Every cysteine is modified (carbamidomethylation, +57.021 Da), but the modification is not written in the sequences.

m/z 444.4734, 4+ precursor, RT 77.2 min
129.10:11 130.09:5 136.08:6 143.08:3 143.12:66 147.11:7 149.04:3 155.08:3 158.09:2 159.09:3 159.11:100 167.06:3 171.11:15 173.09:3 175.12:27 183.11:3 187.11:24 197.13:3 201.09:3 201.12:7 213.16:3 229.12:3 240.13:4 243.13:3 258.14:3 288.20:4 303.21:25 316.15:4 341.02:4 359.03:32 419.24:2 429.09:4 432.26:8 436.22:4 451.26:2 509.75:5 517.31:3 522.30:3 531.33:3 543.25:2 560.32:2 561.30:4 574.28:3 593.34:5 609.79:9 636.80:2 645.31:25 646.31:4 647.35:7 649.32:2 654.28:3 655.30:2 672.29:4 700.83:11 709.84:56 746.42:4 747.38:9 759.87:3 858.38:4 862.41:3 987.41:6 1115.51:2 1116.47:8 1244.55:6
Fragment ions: 175.12 = y1 +R; 303.21 = y2 +K; 432.26 = y3 +E; 561.30 = y4 +E; 747.38 = y5 +W; 862.41 = y6 +D; 509.75 = y7^2 +R; 574.28 = y8^2 +E; 609.79 = y9^2 +A; 645.31 = y10^2 +A; 709.84 = y11^2 +E; 171.11 = b2 +AV; 258.14 = b3 +S; 158.09 = y1-17; 636.80 = y10-17^2; 700.83 = y11-18^2; 240.13 = b3-18; 143.12 = a2; 143.08 = internal AA; 159.11 = internal VS-28; 173.09 = internal EA-28; 187.11 = internal VS; 201.09 = internal EA; 201.12 = internal VE-28; 229.12 = internal VE; 316.15 = internal SVE; 159.09 = W immonium
Peptide call: AVSVEAAERDWEEKR [almost certain, 99%]
Modifications: none | Elemental formula: C75H119N23O27 | Calculated monoisotopic mass: 1773.8646 Da | Error: -0.0 ppm | Cleavages seen: 13 of 14 | Protein match: SRC kinase signaling inhibitor 1 (Srcin1, Q9QWI6) | Residues: 972-986 | Neutral mass: 1773.864 Da

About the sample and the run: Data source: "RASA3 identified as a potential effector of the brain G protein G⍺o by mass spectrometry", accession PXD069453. The sample under study is from Mus musculus. Conditions of this sample: material: whole brain lysate immunoprecipitate; treatment: control IgG IP; extract: gel plug in-gel tryptic digest. Digest: trypsin. Acquisition: HCD on Q Exactive Plus.